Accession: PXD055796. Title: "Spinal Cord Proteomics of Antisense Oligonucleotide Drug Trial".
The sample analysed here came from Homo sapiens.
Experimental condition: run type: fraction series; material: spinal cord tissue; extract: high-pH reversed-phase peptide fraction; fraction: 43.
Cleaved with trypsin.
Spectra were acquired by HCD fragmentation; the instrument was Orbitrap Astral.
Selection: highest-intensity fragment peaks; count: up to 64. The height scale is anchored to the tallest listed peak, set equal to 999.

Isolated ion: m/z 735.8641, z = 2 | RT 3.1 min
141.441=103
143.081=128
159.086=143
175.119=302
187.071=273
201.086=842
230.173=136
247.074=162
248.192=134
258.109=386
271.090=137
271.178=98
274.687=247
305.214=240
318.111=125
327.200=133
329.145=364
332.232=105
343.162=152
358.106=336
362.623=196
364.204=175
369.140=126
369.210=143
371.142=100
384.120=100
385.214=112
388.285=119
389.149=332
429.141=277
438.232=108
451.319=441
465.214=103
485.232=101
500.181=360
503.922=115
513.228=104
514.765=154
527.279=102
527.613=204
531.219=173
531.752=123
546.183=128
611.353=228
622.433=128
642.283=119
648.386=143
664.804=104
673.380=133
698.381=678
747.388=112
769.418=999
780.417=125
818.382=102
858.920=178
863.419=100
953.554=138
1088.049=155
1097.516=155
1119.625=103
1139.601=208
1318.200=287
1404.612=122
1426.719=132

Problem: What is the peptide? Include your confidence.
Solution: AEMDAAIASC[+57.0215]K[+304.2071]
Chance of being right: 99%
Not ruled out: nothing close

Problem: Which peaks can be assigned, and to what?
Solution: 769.42 is y4+; 201.09 is b2+; 698.38 is y3+; 451.32 is y1+; 258.11 is internal DAA; 500.18 is b5-H2O+; 389.15 is internal MDAA; 429.14 is b4-H2O+; 305.21 is cleaved tag; 611.35 is y2+; 1139.60 is y8+; 327.20 is internal AAIA; 318.11 is internal MDA